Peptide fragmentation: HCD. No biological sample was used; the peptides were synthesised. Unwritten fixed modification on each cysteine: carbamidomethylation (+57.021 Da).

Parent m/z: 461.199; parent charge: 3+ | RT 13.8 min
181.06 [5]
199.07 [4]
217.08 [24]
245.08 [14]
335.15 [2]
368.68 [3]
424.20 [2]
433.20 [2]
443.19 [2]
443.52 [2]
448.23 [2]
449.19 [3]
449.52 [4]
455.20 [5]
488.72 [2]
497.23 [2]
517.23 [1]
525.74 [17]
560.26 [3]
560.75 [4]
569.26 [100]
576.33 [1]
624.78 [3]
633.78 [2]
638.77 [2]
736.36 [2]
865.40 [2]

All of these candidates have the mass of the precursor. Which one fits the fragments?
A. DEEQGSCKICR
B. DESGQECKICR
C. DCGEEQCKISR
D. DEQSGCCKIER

Candidate B: DESGQECKICR.

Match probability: 99%
Peak annotations: 217.08 = a(2); 245.08 = b(2); 335.15 = y(2); 368.68 = y(5)^2; 424.20 = y(6)-18^2; 433.20 = y(6)^2; 448.23 = y(3); 455.20 = parent-18^3; 488.72 = y(7)-17^2; 497.23 = y(7)^2; 517.23 = y(8)-17^2; 525.74 = y(8)^2; 560.26 = y(9)-18^2; 560.75 = y(9)-17^2; 569.26 = y(9)^2; 576.33 = y(4); 624.78 = y(10)-18^2; 633.78 = y(10)^2; 736.36 = y(5); 865.40 = y(6)